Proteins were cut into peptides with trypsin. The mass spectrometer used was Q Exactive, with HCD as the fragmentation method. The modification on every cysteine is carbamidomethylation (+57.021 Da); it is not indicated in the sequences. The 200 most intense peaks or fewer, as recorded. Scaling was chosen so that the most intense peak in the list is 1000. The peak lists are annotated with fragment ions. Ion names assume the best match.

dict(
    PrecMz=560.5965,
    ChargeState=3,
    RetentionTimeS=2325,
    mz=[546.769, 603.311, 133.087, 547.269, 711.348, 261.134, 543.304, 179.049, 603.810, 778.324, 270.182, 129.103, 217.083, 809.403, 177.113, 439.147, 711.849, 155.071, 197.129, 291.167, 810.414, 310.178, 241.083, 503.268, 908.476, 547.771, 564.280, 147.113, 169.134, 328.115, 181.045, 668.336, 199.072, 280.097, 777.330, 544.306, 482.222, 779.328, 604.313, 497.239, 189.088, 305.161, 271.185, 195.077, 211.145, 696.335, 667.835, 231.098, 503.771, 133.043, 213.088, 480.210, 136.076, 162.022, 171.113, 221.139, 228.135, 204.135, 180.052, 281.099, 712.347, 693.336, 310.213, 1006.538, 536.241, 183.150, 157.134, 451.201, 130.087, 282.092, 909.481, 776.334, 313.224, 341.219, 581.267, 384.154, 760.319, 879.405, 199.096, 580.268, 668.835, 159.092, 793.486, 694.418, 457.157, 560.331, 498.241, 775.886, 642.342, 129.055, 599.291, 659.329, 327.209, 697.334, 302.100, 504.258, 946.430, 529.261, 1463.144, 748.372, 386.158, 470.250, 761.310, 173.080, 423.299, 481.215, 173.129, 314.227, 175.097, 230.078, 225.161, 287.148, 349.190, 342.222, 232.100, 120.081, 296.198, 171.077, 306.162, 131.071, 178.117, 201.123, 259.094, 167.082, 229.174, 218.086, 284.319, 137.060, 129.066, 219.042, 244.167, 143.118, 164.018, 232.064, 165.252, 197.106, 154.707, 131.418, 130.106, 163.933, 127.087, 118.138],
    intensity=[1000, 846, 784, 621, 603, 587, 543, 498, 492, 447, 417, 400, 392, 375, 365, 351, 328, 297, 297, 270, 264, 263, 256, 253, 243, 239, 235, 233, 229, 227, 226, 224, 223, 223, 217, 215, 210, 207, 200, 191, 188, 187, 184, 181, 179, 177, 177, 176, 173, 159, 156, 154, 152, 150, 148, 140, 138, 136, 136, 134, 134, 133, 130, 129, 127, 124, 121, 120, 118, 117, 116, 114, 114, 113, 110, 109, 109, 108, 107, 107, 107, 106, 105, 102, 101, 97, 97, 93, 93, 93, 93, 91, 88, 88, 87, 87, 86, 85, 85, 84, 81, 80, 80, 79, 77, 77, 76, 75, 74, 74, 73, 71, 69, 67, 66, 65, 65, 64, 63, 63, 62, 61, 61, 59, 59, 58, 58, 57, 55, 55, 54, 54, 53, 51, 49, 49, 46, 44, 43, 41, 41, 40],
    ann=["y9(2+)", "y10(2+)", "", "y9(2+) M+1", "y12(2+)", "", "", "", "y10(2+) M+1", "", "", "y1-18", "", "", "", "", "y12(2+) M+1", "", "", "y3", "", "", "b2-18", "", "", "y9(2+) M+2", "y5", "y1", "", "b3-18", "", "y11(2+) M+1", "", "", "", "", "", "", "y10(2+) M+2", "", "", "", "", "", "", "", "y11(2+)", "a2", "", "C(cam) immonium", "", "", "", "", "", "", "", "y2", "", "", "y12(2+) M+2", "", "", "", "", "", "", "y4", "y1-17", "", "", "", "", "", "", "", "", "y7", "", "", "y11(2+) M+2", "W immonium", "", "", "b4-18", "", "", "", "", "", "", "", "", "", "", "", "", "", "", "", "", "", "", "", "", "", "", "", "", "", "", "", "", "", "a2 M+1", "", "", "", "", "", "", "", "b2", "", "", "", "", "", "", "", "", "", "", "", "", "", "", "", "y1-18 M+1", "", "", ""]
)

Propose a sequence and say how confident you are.
EESEIGRWELCSGK
Est. probability: 99%

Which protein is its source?
Serine carboxypeptidase-like 20 (SCPL20, Q8L7B2, Arabidopsis thaliana), residues 376 to 389; it is shared, with other genes numbering 4.

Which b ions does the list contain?
b2.